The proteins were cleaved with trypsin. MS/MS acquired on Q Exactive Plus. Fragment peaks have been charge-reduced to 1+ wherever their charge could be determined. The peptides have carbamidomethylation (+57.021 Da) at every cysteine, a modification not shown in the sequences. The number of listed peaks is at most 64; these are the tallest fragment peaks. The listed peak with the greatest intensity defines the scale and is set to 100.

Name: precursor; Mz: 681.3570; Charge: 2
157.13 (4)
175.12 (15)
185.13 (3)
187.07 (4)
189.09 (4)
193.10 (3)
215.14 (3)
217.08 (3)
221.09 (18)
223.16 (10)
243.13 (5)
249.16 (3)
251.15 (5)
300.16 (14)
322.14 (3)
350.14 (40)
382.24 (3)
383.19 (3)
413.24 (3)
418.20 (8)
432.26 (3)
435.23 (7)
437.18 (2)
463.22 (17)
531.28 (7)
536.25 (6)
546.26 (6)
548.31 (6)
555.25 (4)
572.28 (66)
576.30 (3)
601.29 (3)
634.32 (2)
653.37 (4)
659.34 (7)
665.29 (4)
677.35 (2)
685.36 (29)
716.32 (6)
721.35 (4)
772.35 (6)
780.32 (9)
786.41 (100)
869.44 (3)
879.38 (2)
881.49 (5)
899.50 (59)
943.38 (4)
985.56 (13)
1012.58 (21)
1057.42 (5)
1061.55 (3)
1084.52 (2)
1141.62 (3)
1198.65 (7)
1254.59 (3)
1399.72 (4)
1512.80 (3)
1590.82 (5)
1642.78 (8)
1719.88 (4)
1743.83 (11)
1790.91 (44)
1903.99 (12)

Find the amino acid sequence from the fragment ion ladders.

From precursor m/z 681.3570 and charge 2+, the neutral mass comes to 1360.699 Da.

Starting from water plus a proton (19.018), the y series reads from the C-terminus:
y1 175.12: +156.10 = R
y 572.28: +397.16 = unidentified residues
y 685.36: +113.08 = L/I
y 786.41: +101.05 = T
y 899.50: +113.09 = L/I
y 1012.58: +113.08 = L/I
y 1141.62: +129.04 = E
y 1198.65: +57.03 = G
Going from the last y ion to the whole peptide (MH+): 163.06 = Y

Take a proton (1.007) as the start and read the b series from the N-terminus:
b2 221.09: +220.08 = a mass that would fit G + Y
b3 350.14: +129.05 = E
b4 463.22: +113.08 = L/I
b5 576.30: +113.08 = L/I
b6 677.35: +101.05 = T

These steps get as far as YGELLTL<397.16>R, leaving the gaps open. L stands for leucine or isoleucine, which have the same mass.

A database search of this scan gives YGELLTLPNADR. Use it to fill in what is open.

397.16 = PNAD (calculated 397.160)
Its calculated mass is 1360.699 Da, and the precursor gives 1360.699.

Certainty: confident
Peak annotations:
| m/z | ion |
|---|---|
| 786.41 | y7 |
| 572.28 | y5 |
| 899.50 | y8 |
| 350.14 | b3 |
| 685.36 | y6 |
| 1012.58 | y9 |
| 221.09 | b2 |
| 463.22 | b4 |
| 175.12 | y1 |
| 300.16 | internal GEL |
| 435.23 | a4 |
| 1198.65 | y11 |
| 659.34 | b6-18 |
| 548.31 | a5 |
| 243.13 | internal EL |
| 881.49 | y8-18 |
| 187.07 | internal GE |
| 413.24 | internal GELL |
| 576.30 | b5 |
| 322.14 | a3 |
| 215.14 | internal LT |
| 1141.62 | y10 |
| 193.10 | a2 |
| 677.35 | b6 |